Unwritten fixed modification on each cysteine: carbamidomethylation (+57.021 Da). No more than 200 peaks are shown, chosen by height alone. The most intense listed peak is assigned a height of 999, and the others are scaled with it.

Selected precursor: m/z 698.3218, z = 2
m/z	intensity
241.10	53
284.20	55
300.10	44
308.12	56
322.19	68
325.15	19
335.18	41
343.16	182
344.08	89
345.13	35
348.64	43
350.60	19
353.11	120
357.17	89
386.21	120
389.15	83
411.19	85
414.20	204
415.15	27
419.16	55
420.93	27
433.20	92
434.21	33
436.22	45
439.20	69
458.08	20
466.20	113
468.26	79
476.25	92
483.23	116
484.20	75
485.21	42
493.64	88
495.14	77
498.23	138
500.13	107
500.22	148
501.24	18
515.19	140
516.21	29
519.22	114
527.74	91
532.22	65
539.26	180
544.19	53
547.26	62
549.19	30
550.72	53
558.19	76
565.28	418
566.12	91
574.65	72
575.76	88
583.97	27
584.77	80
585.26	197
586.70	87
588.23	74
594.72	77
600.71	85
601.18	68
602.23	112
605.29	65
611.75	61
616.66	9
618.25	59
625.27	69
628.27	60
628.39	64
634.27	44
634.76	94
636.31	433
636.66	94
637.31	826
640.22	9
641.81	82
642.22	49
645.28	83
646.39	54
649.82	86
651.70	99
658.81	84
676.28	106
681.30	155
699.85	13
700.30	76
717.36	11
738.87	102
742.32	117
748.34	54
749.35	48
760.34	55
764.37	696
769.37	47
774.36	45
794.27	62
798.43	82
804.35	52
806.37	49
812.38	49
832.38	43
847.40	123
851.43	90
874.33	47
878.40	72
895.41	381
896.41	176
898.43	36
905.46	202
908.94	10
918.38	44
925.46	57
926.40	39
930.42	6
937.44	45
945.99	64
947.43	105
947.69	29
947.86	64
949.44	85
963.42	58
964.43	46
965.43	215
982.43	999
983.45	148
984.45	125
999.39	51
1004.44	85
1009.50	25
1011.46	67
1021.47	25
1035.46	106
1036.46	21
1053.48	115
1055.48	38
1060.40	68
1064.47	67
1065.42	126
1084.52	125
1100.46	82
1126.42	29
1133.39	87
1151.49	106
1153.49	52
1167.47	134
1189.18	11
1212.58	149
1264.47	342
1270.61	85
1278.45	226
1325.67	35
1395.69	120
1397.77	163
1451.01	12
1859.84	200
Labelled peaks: y2 at 322.19, y3 at 436.22, y4 at 565.28, y5 at 636.31, y6 at 764.37, y7 at 895.41, y8 at 982.43, y9 at 1053.48, b3 at 343.16, b4 at 414.20, b7 at 760.34, y4-H2O at 547.26, y7-NH3 at 878.40, y7-H2O++ at 439.20, y8-NH3 at 965.43, y9-H2O at 1035.46, y10-NH3++ at 575.76, b3-H2O at 325.15, b5-H2O at 483.23, b5-NH3 at 484.20, b7-H2O at 742.32, b5-NH3 isotope at 485.21, y7 isotope at 896.41
ID: DLNASMQAENFR
Reliability: very high
Mods: none | Monoisotopic mass: 1394.6249 Da | Error: +3.0 ppm | Explained intensity: 31% | Bonds covered: 8 of 11 | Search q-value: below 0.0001 | Neutral mass: 1394.629 Da | Stretches of unproven order: D1-N3, F11-R12

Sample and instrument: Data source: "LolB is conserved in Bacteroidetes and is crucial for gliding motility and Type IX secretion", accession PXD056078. The biological source of the sample is Flavobacterium johnsoniae. The proteins underwent trypsin digestion. Analysis was carried out on timsTOF Pro.